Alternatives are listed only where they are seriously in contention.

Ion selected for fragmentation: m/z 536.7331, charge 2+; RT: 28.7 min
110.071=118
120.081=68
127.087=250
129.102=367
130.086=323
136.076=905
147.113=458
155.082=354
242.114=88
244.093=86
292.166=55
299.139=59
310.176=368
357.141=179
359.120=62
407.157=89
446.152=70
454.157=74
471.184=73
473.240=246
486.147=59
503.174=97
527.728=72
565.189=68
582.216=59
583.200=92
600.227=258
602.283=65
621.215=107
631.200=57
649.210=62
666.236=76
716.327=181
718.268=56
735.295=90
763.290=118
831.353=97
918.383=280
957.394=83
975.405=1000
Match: PGSDNEYYK [99%]
Modifications: none; Chemical formula: C47H65N11O18; Calculated mass: 1071.4509 Da; Matched intensity: 89%; Cleavages seen: 8 of 8; Precursor neutral mass: 1071.452 Da; Peptide ends: one end was not made by the enzyme; Order not fixed by the main ion series: none
Assignments:
mz,ion
975.405,y8
136.076,imm. Y
147.113,y1
310.176,y2
129.102,y1-H2O
155.082,b2
130.086,y1-NH3
918.383,y7
600.227,b6
127.087,a2
473.240,y3
716.327,y5
357.141,b4
763.290,b7
831.353,y6
583.200,b6-NH3
735.295,a7
407.157,NEY internal
242.114,b3
244.093,NE internal
957.394,y8-H2O
454.157,b5-NH3
471.184,b5
527.728,precursor-H2O²⁺
446.152,SDNE internal
602.283,y4
359.120,DNE internal
582.216,b6-H2O
292.166,y2-H2O

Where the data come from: Peptides were produced with trypsin as the protease. Fragmented by HCD.